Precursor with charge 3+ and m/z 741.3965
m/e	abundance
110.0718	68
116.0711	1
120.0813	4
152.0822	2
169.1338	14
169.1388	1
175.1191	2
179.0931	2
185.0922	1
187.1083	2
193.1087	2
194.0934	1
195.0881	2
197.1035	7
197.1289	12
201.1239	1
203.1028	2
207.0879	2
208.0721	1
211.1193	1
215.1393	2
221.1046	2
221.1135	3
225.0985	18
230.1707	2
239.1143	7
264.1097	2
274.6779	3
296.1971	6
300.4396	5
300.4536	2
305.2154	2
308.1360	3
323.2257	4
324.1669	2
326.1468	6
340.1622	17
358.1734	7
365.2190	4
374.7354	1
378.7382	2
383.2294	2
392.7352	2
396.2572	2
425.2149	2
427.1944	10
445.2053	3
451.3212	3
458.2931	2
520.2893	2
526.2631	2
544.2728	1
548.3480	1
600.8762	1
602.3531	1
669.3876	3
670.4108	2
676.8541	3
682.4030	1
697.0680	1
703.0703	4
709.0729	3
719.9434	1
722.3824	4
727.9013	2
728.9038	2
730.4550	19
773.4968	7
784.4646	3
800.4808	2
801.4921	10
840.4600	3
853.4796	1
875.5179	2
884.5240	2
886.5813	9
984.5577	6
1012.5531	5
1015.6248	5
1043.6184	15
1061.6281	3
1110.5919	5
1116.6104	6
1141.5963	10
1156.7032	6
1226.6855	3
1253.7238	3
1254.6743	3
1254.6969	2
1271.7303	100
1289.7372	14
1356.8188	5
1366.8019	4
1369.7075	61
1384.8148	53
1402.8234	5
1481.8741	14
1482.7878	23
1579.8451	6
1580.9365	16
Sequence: (tmtpro)-SRLS(ph)AIEIDIPVVSHTT [very strong]
Formula: C88[13C]7H162N23[15N]2O33P
Monoisotopic mass: 2221.1680 Da
Intensity explained: 78%
Cleavages seen: 11 of 16
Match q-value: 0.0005
Protein's organism: Homo sapiens
Neutral mass: 2221.168 Da
Order not shown by the fragments: S1-R2, L3-I6
Peak labels:
1271.73  b9-H3PO4+
110.07  imm. H
1369.71  b9+
1384.81  b10-H3PO4+
1482.79  b10+
730.46  b4-H3PO4+
225.10  internal SH
340.16  y3-H2O+
1580.94  b12-H3PO4+
1043.62  b7-H3PO4+
1481.87  b11-H3PO4+
169.13  internal PV-CO
197.13  internal PV
801.49  b5-H3PO4+
1141.60  b7+
427.19  y4-H2O+
239.11  internal HT
358.17  y3+
197.10  internal SH-CO
296.20  internal PVV
1579.85  b11+
326.15  internal SHT
984.56  a6+
1156.70  b8-H3PO4+
1012.55  b6+
722.38  y7-H2O+
274.68  b2++
445.21  y4+
221.11  y2+
1254.67  b8+
308.14  internal SHT-H2O
1226.69  a8+
526.26  y5-H2O+
187.11  internal VS
383.23  internal PVVS
305.22  intact tag
207.09  internal SH-H2O
520.29  internal PVVSH
324.17  internal VSH
425.21  internal VSHT
221.10  internal HT-H2O
203.10  y2-H2O+
211.12  internal HT-CO
853.48  y8+
544.27  y5+
548.35  b2+

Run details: The origin of the sample is Homo sapiens. SP3 digestion with Lys-C/trypsin, serial TiO2 then Fe-NTA phosphopeptide enrichment, TMTpro labelling, high-pH reversed-phase fractionation into 12 fractions, nanoLC C18 on Q Exactive HF-X, MS2 by HCD. Conditions of this sample: material: left ventricular myocardium. The proteins had been digested by trypsin. Instrument for these spectra: Q Exactive HF-X. Note that fragments of known charge are reported as if singly charged.